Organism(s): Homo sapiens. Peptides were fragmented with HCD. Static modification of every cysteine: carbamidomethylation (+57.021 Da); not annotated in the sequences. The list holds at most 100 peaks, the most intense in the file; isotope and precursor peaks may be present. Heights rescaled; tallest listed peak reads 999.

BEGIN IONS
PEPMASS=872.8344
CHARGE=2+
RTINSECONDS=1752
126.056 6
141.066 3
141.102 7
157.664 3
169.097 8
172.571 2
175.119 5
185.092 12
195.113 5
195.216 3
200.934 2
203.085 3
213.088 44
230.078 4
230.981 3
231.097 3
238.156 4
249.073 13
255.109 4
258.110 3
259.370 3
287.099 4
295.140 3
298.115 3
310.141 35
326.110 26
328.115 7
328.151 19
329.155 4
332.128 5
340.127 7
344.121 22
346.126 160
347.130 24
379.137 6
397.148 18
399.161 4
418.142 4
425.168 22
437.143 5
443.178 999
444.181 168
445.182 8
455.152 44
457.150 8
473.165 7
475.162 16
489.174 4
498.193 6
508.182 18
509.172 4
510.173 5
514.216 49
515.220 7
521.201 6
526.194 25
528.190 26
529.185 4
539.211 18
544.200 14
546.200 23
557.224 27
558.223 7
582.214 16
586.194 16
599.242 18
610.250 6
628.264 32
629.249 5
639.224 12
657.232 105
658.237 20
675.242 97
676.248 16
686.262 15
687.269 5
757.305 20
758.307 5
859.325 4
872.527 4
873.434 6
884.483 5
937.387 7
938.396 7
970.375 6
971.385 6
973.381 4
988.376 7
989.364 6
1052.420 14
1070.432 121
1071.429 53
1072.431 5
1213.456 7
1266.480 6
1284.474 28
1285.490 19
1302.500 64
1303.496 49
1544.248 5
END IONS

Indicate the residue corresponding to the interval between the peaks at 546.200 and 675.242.
Difference 129.042, in line with glutamate (E) (residue mass 129.043).

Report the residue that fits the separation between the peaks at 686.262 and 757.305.
The gap comes to 71.043. The residue that fits is alanine (A), residue mass 71.037.

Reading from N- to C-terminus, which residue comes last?
Aspartate, written D.

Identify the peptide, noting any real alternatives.
GGGGDMAEPSEAGDAPPDD - 0.99

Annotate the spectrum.
141.102: internal AP-CO
169.097: internal AP
185.092: internal PS
195.113: internal PP
203.085: internal MA
213.088: internal PD
230.078: internal GGD
249.073: y(2)
258.110: internal EAG
287.099: internal GGGD
310.141: internal PPD
326.110: b(5)-H2O
328.115: y(3)-H2O
332.128: internal MAE
344.121: b(5)
346.126: y(3)
347.130: y(3) M+1
425.168: y(4)-H2O
443.178: y(4)
444.181: y(4) M+1
445.182: y(4) M+2
457.150: b(6)-H2O
475.162: b(6)
514.216: y(5)
515.220: y(5) M+1
528.190: b(7)-H2O
546.200: b(7)
557.224: internal PSEAGD
558.223: internal PSEAGD M+1
629.249: y(6)
657.232: b(8)-H2O
658.237: b(8)-H2O M+1
675.242: b(8)
676.248: b(8) M+1
686.262: y(7)
687.269: y(7) M+1
757.305: y(8)
758.307: y(8) M+1
859.325: b(10)
973.381: y(10)
988.376: b(11)
1052.420: y(11)-H2O
1070.432: y(11)
1071.429: y(11) M+1
1072.431: y(11) M+2
1213.456: b(14)-H2O
1284.474: b(15)-H2O
1302.500: b(15)
1303.496: b(15) M+1

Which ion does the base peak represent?
m/z 443.178 is assigned as y(4), that is, the last 4 residues (PPDD), charge 1+.